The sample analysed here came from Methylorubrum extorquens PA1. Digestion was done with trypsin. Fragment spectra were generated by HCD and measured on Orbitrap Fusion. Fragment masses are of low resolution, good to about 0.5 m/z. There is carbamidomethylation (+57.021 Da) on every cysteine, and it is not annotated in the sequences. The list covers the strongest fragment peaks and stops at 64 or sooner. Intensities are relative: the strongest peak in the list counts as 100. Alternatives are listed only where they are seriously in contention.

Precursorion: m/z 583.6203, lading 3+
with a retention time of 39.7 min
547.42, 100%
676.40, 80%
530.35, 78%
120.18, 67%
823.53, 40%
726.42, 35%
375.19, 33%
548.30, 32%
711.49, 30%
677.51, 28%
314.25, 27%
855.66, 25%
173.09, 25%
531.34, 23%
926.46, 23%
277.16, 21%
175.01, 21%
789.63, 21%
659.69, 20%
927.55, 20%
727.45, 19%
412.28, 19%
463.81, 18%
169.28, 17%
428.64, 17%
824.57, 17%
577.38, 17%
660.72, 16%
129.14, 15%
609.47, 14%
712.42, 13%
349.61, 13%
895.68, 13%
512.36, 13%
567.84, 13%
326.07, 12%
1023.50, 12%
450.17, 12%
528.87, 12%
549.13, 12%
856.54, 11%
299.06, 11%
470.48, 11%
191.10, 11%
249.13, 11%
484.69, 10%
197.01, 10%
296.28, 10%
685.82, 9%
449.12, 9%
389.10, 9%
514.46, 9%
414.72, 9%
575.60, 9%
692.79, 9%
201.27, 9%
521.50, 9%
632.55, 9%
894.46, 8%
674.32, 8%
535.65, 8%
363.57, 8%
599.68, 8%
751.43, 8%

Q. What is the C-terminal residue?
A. Arginine (R)

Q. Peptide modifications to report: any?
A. None to report.

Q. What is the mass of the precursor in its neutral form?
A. It is 1747.839 Da, since (m/z − 1.00728) × 3 gives that value.

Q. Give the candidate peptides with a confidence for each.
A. KNSAEPVEAFEGDTVR (very strong, 99%)

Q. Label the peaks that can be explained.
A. y_1 = 175.01 | y_3 = 375.19 | y_5 = 547.42 | y_6 = 676.40 | y_7 = 823.53 | y_7^2+ = 412.28 | y_8 = 894.46 | y_9 = 1023.50 | b_4^2+ = 201.27 | b_5 = 530.35 | b_6^2+ = 314.25 | b_7 = 726.42 | b_7^2+ = 363.57 | b_8 = 855.66 | b_8^2+ = 428.64 | b_9 = 926.46 | b_9^2+ = 463.81 | y_9^2+ or b_5-H2O = 512.36 | imm. F = 120.18 | b_5 isotope = 531.34 | y_5 isotope = 548.30 | y_6 isotope = 677.51 | b_7 isotope = 727.45 | y_7 isotope = 824.57 | b_8 isotope = 856.54

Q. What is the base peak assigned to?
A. Peak m/z 547.42 -> y_5: the last 5 residues (GDTVR), charge 1+.

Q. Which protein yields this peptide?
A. Putative GreA/GreB family transcription elongation factor (TK0001_1646, A0A2N9ALM8), residues 75 to 90; it is shared, with other genes numbering 1.